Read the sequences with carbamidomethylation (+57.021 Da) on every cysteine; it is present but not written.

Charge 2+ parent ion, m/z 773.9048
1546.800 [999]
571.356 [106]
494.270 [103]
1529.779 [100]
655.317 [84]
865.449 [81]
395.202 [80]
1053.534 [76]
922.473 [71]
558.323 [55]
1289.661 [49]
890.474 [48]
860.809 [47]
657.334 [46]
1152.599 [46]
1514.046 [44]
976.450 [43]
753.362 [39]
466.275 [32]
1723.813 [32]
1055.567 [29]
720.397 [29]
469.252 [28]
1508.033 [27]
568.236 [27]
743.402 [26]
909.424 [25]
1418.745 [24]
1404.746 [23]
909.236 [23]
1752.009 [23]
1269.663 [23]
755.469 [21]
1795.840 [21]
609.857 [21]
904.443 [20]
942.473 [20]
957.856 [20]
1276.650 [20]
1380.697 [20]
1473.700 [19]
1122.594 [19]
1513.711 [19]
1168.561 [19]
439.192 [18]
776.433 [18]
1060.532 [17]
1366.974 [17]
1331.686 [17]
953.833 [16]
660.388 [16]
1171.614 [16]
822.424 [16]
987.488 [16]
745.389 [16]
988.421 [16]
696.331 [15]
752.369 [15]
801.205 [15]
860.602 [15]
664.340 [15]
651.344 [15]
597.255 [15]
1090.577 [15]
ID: GSIHVYFGDPVSLR - firm
Mods: none; Monoisotopic mass: 1545.7940 Da; Error: +0.7 ppm; Protein's organism: Mus musculus; Observed mass: 1545.795 Da; Termini: one end was not made by the enzyme; Order not shown by the fragments: S2-I3, G8-D9, P10-R14
Peak annotations: 395.202: b4, 466.275: a5, 494.270: b5, 571.356: y5, 657.334: b6, 743.402: y7, 745.389: y13++, 890.474: y8, 976.450: b9, 1053.534: y9, 1152.599: y10, 1289.661: y11, 1546.800: p

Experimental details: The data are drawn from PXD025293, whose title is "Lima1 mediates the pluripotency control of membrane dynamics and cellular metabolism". Sample organism: Mus musculus. Recorded for this sample: treatment: proximity-dependent biotinylation of Lima1 interactors; extract: anti-biotin antibody enrichment of biotinylated peptides. Digested with trypsin. The experiment used timsTOF Pro as its mass spectrometer. Fragment m/z values are singly charged equivalents where a charge could be assigned, and as recorded otherwise.